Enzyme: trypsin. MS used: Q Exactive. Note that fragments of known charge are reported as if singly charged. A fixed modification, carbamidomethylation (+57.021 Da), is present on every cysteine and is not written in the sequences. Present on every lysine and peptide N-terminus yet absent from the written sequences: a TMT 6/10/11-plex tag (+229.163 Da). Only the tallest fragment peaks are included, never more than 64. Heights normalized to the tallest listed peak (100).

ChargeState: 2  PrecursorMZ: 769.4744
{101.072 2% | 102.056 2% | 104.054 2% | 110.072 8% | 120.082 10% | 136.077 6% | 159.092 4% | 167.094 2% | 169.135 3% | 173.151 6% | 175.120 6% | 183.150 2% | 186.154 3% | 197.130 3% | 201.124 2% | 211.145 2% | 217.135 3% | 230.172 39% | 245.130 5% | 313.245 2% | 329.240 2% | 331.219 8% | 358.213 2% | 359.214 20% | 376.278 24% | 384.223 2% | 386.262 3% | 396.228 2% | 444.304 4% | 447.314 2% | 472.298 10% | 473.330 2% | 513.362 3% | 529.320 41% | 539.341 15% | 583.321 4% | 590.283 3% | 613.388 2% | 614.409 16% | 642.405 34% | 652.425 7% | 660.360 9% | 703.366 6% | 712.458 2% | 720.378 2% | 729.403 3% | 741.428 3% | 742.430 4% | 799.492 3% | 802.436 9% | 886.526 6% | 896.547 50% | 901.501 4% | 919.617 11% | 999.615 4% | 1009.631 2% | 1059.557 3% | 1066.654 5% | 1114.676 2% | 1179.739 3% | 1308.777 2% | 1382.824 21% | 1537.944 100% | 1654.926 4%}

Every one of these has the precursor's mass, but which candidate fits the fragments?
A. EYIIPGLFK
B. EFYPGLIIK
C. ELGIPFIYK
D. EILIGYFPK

It is C, ELGIPFIYK. b and y ions matched to peaks: 3 for A, 3 for B, 14 for C and 6 for D.

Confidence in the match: 0.99
What each peak is: 1537.94 (precursor), 896.55 (y5), 529.32 (b3), 230.17 (whole tag), 642.41 (b4), 376.28 (y1), 359.21 (b1), 614.41 (a4), 539.34 (y2), 472.30 (b2), 120.08 (immonium F), 331.22 (a1), 652.43 (y3), 136.08 (immonium Y), 886.53 (b6), 1066.65 (y7), 245.13 (int(PF)), 999.62 (b7), 444.30 (a2), 1179.74 (y8), 799.49 (y4), 217.14 (int(PF-CO)), 183.15 (int(IP-CO)), 358.21 (int(IPF)), 102.06 (immonium E), 211.15 (int(IP)), 1009.63 (y6)